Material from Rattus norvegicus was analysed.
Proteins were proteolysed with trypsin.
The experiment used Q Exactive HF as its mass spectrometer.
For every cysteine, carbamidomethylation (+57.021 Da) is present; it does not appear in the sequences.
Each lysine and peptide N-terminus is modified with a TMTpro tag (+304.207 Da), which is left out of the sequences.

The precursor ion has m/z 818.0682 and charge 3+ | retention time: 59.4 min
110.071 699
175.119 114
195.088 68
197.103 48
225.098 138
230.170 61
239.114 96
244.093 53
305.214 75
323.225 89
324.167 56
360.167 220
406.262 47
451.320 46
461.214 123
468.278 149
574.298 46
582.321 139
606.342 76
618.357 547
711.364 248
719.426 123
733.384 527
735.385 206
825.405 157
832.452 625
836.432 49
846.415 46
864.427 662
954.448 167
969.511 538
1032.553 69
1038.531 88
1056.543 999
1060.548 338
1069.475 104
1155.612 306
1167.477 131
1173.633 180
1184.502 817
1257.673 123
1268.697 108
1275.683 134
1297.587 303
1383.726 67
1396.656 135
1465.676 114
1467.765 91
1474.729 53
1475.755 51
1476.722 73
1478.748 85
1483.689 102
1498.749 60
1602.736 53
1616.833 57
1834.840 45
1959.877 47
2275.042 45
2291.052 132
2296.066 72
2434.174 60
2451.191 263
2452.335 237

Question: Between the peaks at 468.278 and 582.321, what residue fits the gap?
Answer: The gap amounts to 114.043; the matching residue is asparagine (N) at residue mass 114.043.

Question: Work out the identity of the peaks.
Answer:
1056.543  y10
1184.502  b7
110.071  imm H
832.452  y8
618.357  y6
969.511  y9
733.384  y7
1155.612  y11
1297.587  b8
711.364  b3
954.448  b5
825.405  b4
468.278  b1
582.321  b2
225.098  SH internal
1396.656  b9
1167.477  b7-NH3
175.119  y1
1465.676  b10-H2O
1268.697  y12
1069.475  b6
1483.689  b10
1038.531  y10-H2O
305.214  cleaved tag
1383.726  y13
1498.749  y14
324.167  VSH internal
1602.736  b11-H2O
244.093  NE internal
197.103  SH-CO internal
1834.840  b13

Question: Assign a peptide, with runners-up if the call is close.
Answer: YNENEDDLVSHVDGSVISR (0.99)

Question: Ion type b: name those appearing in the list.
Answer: b1, b2, b3, b4, b5, b6, b7, b8, b9, b10 and b13.

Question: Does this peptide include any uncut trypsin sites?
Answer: No missed cleavages.